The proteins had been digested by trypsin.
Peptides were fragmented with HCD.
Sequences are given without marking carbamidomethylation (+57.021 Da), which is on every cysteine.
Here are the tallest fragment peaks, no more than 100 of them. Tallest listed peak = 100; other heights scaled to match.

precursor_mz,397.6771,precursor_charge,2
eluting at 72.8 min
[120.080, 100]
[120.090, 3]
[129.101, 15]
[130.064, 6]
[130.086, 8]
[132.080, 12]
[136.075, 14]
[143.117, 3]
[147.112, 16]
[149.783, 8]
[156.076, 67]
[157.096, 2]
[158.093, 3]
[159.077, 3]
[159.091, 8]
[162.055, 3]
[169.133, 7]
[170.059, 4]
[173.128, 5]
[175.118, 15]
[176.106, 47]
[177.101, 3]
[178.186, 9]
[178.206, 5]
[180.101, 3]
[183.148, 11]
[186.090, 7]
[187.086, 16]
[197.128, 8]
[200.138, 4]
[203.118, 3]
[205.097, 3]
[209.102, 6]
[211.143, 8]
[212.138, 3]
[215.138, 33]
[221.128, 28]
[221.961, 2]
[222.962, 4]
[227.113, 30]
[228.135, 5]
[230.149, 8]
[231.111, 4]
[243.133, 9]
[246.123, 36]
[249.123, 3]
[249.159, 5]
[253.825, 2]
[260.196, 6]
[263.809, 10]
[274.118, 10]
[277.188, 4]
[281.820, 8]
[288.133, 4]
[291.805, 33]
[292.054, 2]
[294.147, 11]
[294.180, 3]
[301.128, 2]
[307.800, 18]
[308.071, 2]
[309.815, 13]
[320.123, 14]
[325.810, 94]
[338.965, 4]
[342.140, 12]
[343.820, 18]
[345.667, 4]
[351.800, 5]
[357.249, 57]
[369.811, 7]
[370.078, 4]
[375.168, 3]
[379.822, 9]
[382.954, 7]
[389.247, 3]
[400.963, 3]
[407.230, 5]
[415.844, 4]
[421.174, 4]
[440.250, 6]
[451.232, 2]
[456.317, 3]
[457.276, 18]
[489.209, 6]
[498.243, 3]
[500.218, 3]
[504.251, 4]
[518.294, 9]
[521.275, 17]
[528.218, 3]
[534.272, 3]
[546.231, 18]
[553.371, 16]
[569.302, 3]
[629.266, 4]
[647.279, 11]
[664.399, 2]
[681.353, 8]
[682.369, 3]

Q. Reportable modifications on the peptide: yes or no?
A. No.

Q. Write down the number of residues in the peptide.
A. Residues: 7.

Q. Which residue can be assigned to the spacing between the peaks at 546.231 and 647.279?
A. Delta = 101.048; match: threonine (T) (residue mass 101.048).

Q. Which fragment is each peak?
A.
156.076  y1
227.113  y2
342.140  y3
489.209  y4
546.231  y5
647.279  y6
249.123  b2
209.102  y2-18
528.218  y5-18
629.266  y6-18
231.111  b2-18
288.133  b3-18
221.128  a2
320.123  GFD internal
120.080  imm(F)

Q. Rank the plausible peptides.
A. FTGFDAH
Conf.: firm

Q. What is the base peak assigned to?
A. The signal at m/z 120.080 is annotated imm(F): the immonium ion of phenylalanine.

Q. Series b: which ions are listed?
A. b2.